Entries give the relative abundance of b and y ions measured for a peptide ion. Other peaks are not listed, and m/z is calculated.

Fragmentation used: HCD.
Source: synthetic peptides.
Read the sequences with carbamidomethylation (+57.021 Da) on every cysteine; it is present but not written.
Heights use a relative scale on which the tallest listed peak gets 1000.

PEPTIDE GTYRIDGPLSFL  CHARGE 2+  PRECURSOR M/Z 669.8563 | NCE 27
132.10 -- 290 [y1]
279.17 -- 1000 [y2]
366.20 -- 190 [y3]
430.72 -- 110 [b8(2+)]
478.24 -- 100 [b4]
487.26 -- 80 [b9(2+)]
530.77 -- 200 [b10(2+)]
591.32 -- 110 [b5]
633.36 -- 50 [y6]
706.35 -- 290 [b6]
763.37 -- 190 [b7]
973.51 -- 670 [b9]
1017.57 -- 50 [y9]
1060.54 -- 840 [b10]
1207.61 -- 130 [b11]

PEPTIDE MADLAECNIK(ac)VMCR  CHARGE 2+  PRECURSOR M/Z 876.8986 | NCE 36
175.12 -- 220 [y1]
203.08 -- 250 [b2]
318.11 -- 1000 [b3]
335.15 -- 150 [y2]
466.19 -- 350 [y3]
565.26 -- 230 [y4]
735.36 -- 450 [y5]
848.45 -- 180 [y6]
962.49 -- 210 [y7]
1122.52 -- 490 [y8]
1251.56 -- 630 [y9]
1322.60 -- 530 [y10]
1435.69 -- 60 [y11]

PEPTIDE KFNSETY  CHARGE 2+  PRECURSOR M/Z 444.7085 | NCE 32
182.08 -- 1000 [y1]
276.17 -- 30 [b2]
283.13 -- 300 [y2]
390.21 -- 50 [b3]
477.25 -- 130 [b4]
606.29 -- 200 [b5]
707.34 -- 120 [b6]

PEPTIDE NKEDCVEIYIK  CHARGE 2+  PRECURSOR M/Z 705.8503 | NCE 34
147.11 -- 1000 [y1]
243.15 -- 450 [b2]
260.20 -- 700 [y2]
372.19 -- 360 [b3]
373.66 -- 40 [b6(2+)]
423.26 -- 850 [y3]
438.18 -- 100 [b7(2+)]
487.21 -- 140 [b4]
494.72 -- 20 [b8(2+)]
536.34 -- 390 [y4]
647.25 -- 110 [b5]
648.83 -- 230 [y10(2+)]
665.39 -- 220 [y5]
746.31 -- 280 [b6]
764.46 -- 110 [y6]
875.36 -- 350 [b7]
924.49 -- 180 [y7]
988.44 -- 270 [b8]
1039.51 -- 380 [y8]
1151.50 -- 150 [b9]
1168.56 -- 460 [y9]
1264.59 -- 20 [b10]

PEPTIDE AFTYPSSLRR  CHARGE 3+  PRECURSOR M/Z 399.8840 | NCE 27
175.12 -- 80 [y1]
219.11 -- 100 [b2]
320.16 -- 20 [b3]
358.21 -- 610 [y6(2+)]
439.75 -- 270 [y7(2+)]
490.27 -- 1000 [y8(2+)]
563.80 -- 110 [y9(2+)]
618.37 -- 20 [y5]
715.42 -- 80 [y6]

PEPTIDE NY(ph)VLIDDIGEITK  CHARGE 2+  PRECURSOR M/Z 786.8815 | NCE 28
147.11 -- 40 [y1]
248.16 -- 70 [y2]
358.08 -- 1000 [b2]
457.15 -- 760 [b3]
547.31 -- 100 [y5]
570.23 -- 400 [b4]
660.39 -- 140 [y6]
683.32 -- 60 [b5]
775.42 -- 170 [y7]
890.45 -- 750 [y8]
1003.53 -- 880 [y9]
1116.61 -- 760 [y10]
1215.68 -- 480 [y11]

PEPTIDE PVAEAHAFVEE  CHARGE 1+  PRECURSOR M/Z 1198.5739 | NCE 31
197.13 -- 60 [b2]
268.17 -- 80 [b3]
397.21 -- 220 [b4]
468.25 -- 320 [b5]
605.30 -- 750 [b6]
676.34 -- 1000 [b7]
731.34 -- 320 [y6]
802.37 -- 110 [y7]
823.41 -- 770 [b8]
922.48 -- 400 [b9]
1002.45 -- 60 [y9]
1051.52 -- 220 [b10]

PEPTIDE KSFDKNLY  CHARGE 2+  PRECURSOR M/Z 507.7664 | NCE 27
182.08 -- 507 [y1]
216.13 -- 127 [b2]
295.17 -- 296 [y2]
360.69 -- 70 [b6(2+)]
363.20 -- 85 [b3]
400.20 -- 141 [y6(2+)]
409.21 -- 254 [y3]
417.23 -- 859 [b7(2+)]
478.23 -- 324 [b4]
537.30 -- 169 [y4]
606.32 -- 338 [b5]
652.33 -- 155 [y5]
720.37 -- 169 [b6]
799.40 -- 409 [y6]
833.45 -- 352 [b7]
886.43 -- 1000 [y7]